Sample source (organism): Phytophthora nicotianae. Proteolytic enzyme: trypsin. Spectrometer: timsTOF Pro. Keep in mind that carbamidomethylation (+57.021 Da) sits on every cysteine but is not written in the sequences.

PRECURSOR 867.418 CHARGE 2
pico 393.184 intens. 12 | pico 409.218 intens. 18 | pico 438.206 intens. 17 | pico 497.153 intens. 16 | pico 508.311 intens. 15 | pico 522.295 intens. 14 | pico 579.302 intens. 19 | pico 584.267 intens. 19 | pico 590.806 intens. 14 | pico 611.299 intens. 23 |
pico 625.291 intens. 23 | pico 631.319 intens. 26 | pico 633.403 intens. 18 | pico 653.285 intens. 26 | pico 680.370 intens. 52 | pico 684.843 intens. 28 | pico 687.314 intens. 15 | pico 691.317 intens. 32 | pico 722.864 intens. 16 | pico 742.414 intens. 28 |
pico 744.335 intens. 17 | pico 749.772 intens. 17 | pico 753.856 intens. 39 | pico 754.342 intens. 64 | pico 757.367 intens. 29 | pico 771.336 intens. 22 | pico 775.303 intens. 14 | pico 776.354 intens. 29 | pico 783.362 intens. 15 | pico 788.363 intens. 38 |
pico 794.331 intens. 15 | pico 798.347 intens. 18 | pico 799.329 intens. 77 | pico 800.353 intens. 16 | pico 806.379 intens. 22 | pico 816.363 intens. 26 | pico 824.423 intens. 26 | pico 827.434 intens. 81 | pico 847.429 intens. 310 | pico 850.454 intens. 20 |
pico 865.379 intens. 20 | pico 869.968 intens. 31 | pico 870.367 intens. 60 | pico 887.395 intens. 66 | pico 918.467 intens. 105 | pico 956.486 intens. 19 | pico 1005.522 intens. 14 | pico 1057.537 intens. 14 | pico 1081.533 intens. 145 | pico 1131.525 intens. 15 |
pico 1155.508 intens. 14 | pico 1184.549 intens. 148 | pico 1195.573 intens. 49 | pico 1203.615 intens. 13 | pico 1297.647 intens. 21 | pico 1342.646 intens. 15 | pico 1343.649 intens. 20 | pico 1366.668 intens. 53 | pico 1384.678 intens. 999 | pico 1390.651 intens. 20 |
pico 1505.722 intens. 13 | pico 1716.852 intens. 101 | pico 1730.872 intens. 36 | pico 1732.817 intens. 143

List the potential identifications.
EVYFNYAPGNAVFDK - 99%

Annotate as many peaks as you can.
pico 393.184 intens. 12 ? | pico 409.218 intens. 18 ? | pico 438.206 intens. 17 ? | pico 497.153 intens. 16 ? | pico 508.311 intens. 15 ? | pico 522.295 intens. 14 ? | pico 579.302 intens. 19 ? | pico 584.267 intens. 19 ? | pico 590.806 intens. 14 ? | pico 611.299 intens. 23 ? |
pico 625.291 intens. 23 ? | pico 631.319 intens. 26 ? | pico 633.403 intens. 18 ? | pico 653.285 intens. 26 b5 | pico 680.370 intens. 52 ? | pico 684.843 intens. 28 ? | pico 687.314 intens. 15 ? | pico 691.317 intens. 32 ? | pico 722.864 intens. 16 ? | pico 742.414 intens. 28 ? |
pico 744.335 intens. 17 ? | pico 749.772 intens. 17 ? | pico 753.856 intens. 39 ? | pico 754.342 intens. 64 ? | pico 757.367 intens. 29 ? | pico 771.336 intens. 22 ? | pico 775.303 intens. 14 ? | pico 776.354 intens. 29 ? | pico 783.362 intens. 15 ? | pico 788.363 intens. 38 a6 |
pico 794.331 intens. 15 ? | pico 798.347 intens. 18 b6-H2O | pico 799.329 intens. 77 b6-NH3 | pico 800.353 intens. 16 ? | pico 806.379 intens. 22 ? | pico 816.363 intens. 26 b6 | pico 824.423 intens. 26 ? | pico 827.434 intens. 81 ? | pico 847.429 intens. 310 y8 | pico 850.454 intens. 20 ? |
pico 865.379 intens. 20 ? | pico 869.968 intens. 31 ? | pico 870.367 intens. 60 b7-NH3 | pico 887.395 intens. 66 b7 | pico 918.467 intens. 105 y9 | pico 956.486 intens. 19 ? | pico 1005.522 intens. 14 ? | pico 1057.537 intens. 14 ? | pico 1081.533 intens. 145 y10 | pico 1131.525 intens. 15 ? |
pico 1155.508 intens. 14 b10 | pico 1184.549 intens. 148 ? | pico 1195.573 intens. 49 y11 | pico 1203.615 intens. 13 ? | pico 1297.647 intens. 21 ? | pico 1342.646 intens. 15 y12 | pico 1343.649 intens. 20 y12 isotope | pico 1366.668 intens. 53 ? | pico 1384.678 intens. 999 ? | pico 1390.651 intens. 20 ? |
pico 1505.722 intens. 13 y13 | pico 1716.852 intens. 101 ? | pico 1730.872 intens. 36 ? | pico 1732.817 intens. 143 ?

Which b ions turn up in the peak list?
b5, b6, b7 and b10.

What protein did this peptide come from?
Phospholipid-transporting ATPase (L917_14168, W2KMI4), residues 114 to 128; it is shared, with other genes numbering 4.